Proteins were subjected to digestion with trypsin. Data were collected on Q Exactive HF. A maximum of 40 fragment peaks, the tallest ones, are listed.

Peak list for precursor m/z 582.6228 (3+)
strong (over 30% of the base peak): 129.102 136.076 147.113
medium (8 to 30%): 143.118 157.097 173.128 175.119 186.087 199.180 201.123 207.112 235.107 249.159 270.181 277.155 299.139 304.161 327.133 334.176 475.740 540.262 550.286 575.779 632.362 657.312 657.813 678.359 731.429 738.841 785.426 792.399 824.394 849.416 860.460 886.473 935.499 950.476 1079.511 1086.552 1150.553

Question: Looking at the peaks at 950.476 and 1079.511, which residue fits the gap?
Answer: The spacing of 129.035 matches glutamate (E), whose residue mass is 129.043.

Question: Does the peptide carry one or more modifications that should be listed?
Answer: Yes: oxidation on M12.

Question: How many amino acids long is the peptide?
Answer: Number of residues: 16.

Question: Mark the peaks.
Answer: 147.113 = y1; 792.399 = y7; 849.416 = y8; 950.476 = y9; 475.740 = y9(2+); 1079.511 = y10; 540.262 = y10(2+); 1150.553 = y11; 575.779 = y11(2+); 657.312 = y12(2+); 738.841 = y13(2+); 157.097 = b2; 270.181 = b3; 785.426 = y8-CH4SO; 886.473 = y9-CH4SO; 1086.552 = y11-CH4SO; 129.102 = a2; 207.112 = internal-YA-CO; 235.107 = internal-YA; 249.159 = internal-LY-CO; 277.155 = internal-LY; 299.139 = internal-YY-CO; 327.133 = internal-YY; 334.176 = internal-GLY; 136.076 = immonium Y; 657.813 = y12(2+) 13C

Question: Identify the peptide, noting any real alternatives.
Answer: VGLYYAETGASM[+15.9949]RPSK (prob. 99%)

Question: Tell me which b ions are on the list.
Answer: b2 and b3.

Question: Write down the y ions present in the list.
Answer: y1, y7, y8, y9, y10, y11, y12 and y13.

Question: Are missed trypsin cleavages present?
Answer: None were missed.

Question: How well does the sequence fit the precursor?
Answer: Calculated m/z 582.6224 implies an error of +0.7 ppm.